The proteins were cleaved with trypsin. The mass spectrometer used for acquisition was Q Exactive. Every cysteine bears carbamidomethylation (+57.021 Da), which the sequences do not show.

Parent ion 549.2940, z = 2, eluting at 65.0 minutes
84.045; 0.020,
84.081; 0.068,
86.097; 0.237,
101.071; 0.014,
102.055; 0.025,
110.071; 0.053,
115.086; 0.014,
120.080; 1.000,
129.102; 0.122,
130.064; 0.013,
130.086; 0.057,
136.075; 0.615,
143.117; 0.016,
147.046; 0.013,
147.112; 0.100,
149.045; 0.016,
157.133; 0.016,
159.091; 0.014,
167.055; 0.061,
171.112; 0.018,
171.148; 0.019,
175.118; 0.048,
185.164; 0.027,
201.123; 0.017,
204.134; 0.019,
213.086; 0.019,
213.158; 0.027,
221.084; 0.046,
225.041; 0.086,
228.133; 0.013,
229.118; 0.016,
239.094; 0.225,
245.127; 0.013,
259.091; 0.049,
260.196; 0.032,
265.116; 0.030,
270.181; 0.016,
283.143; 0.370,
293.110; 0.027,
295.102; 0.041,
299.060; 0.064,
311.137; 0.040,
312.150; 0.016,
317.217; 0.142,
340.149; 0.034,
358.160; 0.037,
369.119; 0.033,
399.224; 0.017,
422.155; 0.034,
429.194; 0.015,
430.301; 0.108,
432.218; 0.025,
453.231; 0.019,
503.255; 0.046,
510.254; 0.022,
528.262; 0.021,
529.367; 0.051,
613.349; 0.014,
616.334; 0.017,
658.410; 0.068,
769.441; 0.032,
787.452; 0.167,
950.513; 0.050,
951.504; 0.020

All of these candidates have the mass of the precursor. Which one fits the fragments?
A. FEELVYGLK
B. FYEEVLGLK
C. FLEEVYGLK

Chosen: B (FYEEVLGLK).

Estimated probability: 0.99
Explained peaks: 84.05 Imm-E-H2O; 84.08 Imm-K-NH3; 86.10 Imm-L/I; 102.06 Imm-E; 120.08 Imm-F; 129.10 y1-H2O; 130.09 y1-NH3; 136.08 Imm-Y; 143.12 int LG-CO; 147.11 y1; 171.11 int LG; 185.16 int VL-CO; 201.12 int EV-CO; 213.16 int VL; 229.12 int EV; 259.09 int EE; 260.20 y2; 265.12 int YE-CO; 270.18 int VLG; 283.14 a2; 293.11 int YE; 311.14 b2; 317.22 y3; 340.15 int EEV-H2O; 358.16 int EEV; 399.22 int EVLG; 422.16 int YEE; 430.30 y4; 529.37 y5; 658.41 y6; 769.44 y7-H2O; 787.45 y7; 950.51 y8